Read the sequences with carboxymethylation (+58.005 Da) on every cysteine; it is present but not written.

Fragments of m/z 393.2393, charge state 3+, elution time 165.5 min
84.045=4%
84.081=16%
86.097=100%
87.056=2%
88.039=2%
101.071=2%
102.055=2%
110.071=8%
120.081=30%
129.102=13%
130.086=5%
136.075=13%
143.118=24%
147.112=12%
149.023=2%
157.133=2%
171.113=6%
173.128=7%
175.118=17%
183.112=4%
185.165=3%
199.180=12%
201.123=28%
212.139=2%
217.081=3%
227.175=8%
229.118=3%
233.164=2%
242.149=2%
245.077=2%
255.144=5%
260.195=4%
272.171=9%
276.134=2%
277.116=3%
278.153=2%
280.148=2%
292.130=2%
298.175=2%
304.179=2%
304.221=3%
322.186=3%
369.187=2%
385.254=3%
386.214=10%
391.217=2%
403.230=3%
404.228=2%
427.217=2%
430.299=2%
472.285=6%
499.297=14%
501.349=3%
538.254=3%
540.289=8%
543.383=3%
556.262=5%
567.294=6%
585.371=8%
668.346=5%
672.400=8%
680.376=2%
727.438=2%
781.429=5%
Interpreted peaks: 175.118 is y1 | 403.230 is y3 | 540.289 is y4 | 668.346 is y5 | 781.429 is y6 | 391.217 is y6(2+) | 171.113 is b2 | 143.118 is a2 | 84.045 is immonium E-18 | 86.097 is immonium L/I | 101.071 is immonium Q | 102.055 is immonium E | 110.071 is immonium H
Putative peptide: AVLLLQHVER, confident, 99%
PTMs: none; Molecular formula: C53H92N16O14; Monoisotopic mass: 1176.6979 Da; Share of listed intensity explained: 39%; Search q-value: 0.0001; Taxon: Callithrix jacchus
Another precursor seems to contribute: KFQYLLNPR (3+), giving 272.171 is y2 | 386.214 is y3 | 404.228 is b3 | 499.297 is y4 | 567.294 is b4 | 680.376 is b5

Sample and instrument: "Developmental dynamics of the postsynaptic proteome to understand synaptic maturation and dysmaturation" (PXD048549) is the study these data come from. The study covers Callithrix jacchus and Mus musculus. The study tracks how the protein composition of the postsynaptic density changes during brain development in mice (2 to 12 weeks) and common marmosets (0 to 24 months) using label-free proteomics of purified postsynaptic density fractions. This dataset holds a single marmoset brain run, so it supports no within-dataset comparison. Experimental condition: health: normal; time: adult; extract: postsynaptic density fraction. Peptides were generated by digestion with trypsin. Acquisition details: instrument Q Exactive HF-X, fragmentation HCD.